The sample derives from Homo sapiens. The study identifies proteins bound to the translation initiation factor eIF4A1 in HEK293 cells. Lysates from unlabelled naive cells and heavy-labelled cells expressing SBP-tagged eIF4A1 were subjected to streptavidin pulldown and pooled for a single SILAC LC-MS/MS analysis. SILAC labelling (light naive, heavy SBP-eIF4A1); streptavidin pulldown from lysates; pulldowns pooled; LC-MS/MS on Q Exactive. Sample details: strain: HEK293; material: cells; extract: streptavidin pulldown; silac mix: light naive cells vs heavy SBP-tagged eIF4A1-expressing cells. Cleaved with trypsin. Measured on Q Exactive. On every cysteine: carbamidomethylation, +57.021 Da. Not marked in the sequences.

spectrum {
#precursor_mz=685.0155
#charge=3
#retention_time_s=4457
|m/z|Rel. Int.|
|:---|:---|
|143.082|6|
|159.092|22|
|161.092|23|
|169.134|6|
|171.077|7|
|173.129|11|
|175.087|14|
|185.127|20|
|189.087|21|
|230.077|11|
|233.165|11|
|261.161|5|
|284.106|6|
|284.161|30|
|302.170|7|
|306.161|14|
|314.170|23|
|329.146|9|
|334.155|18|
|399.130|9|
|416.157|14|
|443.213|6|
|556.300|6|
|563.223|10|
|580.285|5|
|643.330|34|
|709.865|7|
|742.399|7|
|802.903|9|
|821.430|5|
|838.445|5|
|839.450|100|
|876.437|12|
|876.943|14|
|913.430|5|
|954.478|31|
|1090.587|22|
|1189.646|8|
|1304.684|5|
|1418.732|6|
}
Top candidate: TSIFWNDVK[+8.0142]DPVSIEER[+10.0083], near certain, 99%
Modifications: a heavy SILAC label on K9 and a heavy SILAC label on R17 | Calculated mass: 2052.0283 Da | Precursor mass error: -1.8 ppm | Share of listed intensity explained: 88% | Backbone bonds with an ion: 15 of 16 | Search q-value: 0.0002 | Protein match: Eukaryotic translation initiation factor 3 subunit B (EIF3B, P55884) | Residues whose order the peaks leave open: T1-S2
Fragment assignments: 159.092: imm. W | 161.092: a2 | 171.077: b2-H2O | 185.127: y1 | 189.087: b2 | 230.077: internal-ND | 233.165: internal-IF-CO | 261.161: internal-IF | 284.161: b3-H2O | 302.170: b3 | 306.161: internal-FW-CO | 314.170: y2 | 329.146: internal-NDV | 334.155: internal-FW | 416.157: internal-WND | 443.213: y3 | 556.300: y4 | 563.223: internal-FWND | 643.330: y5 | 709.865: y12 2+ | 742.399: y6 | 802.903: y13 2+ | 839.450: y7 | 876.437: y14 2+ | 876.943: y14 2+ isotope | 954.478: y8 | 1090.587: y9 | 1189.646: y10 | 1304.684: y11 | 1418.732: y12